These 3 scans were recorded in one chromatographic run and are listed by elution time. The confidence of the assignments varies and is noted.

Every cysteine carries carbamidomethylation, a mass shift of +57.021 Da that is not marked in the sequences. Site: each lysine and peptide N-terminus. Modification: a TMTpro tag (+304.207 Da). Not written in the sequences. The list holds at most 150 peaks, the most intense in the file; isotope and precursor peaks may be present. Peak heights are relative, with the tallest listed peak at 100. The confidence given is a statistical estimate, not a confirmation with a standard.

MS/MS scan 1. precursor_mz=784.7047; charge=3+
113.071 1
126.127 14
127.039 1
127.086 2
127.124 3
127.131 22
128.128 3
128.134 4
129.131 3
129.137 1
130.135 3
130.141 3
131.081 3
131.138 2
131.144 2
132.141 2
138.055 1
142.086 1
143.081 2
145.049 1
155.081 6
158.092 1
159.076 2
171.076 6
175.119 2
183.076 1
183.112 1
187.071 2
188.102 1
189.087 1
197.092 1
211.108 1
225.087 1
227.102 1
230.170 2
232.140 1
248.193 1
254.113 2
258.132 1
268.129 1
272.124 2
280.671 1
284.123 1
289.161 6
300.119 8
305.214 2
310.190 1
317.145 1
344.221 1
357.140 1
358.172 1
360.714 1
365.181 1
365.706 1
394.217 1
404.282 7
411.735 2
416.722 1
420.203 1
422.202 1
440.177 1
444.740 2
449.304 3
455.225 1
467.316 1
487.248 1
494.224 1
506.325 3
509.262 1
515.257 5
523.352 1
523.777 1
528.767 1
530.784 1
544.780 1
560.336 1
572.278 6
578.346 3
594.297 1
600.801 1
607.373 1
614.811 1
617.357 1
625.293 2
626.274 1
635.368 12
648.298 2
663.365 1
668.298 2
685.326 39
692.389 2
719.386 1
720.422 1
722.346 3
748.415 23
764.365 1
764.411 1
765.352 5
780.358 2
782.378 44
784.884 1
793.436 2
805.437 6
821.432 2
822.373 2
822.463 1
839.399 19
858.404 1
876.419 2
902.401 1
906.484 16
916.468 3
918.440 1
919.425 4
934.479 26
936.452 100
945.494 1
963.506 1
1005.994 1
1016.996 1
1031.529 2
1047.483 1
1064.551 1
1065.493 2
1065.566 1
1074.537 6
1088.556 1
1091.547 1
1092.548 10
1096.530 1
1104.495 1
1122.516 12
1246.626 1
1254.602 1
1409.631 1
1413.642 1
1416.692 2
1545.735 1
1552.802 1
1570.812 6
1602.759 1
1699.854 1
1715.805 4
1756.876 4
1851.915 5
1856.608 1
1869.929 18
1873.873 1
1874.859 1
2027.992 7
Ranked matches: no reliable match
Neutral mass: 2351.092 Da

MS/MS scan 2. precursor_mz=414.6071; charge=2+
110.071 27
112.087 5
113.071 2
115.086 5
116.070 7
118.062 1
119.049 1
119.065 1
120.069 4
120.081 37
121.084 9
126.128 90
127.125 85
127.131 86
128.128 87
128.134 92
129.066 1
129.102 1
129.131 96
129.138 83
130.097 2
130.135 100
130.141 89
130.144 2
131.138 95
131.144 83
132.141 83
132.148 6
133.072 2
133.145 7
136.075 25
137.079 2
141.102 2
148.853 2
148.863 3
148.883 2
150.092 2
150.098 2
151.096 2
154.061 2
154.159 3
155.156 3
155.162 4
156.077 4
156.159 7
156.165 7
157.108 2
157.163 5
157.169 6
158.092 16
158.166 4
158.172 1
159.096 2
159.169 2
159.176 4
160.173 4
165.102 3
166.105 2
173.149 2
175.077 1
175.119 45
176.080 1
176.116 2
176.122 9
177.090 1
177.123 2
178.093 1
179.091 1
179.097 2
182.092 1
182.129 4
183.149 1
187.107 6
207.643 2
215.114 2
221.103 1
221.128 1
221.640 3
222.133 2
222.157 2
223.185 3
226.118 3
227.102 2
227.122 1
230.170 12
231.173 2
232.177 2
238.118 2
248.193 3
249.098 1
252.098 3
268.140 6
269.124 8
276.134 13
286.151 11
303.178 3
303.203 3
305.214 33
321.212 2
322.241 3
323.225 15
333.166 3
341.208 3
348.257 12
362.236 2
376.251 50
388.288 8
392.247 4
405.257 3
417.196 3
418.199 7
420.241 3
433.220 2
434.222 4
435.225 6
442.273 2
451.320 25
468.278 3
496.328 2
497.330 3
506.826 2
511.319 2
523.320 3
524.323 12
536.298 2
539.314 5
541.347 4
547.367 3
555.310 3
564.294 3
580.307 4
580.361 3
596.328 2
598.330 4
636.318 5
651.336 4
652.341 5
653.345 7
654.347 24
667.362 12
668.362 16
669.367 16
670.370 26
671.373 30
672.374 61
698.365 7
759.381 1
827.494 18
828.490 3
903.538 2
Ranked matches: no confident match
Neutral mass: 827.200 Da

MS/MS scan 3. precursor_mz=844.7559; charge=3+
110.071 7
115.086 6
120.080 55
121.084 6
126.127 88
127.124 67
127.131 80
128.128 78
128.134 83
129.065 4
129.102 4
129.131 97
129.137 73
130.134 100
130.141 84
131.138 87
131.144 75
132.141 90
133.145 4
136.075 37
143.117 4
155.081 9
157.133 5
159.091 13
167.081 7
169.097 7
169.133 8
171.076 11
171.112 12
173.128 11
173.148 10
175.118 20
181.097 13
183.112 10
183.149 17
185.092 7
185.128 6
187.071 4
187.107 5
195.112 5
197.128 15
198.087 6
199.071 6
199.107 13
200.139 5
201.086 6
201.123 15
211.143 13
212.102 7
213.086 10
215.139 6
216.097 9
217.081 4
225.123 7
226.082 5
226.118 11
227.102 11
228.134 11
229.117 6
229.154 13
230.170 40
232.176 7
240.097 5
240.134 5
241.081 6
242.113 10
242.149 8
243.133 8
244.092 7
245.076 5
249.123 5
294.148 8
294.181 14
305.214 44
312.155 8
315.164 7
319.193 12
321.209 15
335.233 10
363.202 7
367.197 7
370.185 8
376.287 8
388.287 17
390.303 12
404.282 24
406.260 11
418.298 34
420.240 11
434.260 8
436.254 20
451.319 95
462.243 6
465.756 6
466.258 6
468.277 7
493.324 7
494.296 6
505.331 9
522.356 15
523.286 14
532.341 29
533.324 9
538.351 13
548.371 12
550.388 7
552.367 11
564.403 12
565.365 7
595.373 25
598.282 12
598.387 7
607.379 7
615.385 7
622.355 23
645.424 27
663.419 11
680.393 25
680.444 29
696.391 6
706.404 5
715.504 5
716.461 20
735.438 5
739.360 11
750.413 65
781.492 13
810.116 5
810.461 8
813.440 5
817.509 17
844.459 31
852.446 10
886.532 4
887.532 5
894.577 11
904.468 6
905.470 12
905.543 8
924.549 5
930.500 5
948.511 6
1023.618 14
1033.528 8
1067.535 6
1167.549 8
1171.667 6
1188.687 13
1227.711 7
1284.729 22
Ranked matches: unidentified
Neutral mass: 2531.246 Da

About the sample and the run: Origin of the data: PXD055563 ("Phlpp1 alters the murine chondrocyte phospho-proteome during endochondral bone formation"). Organism of origin: Mus musculus. The proteins were cleaved with trypsin. Mass spectrometer: Orbitrap Fusion Lumos.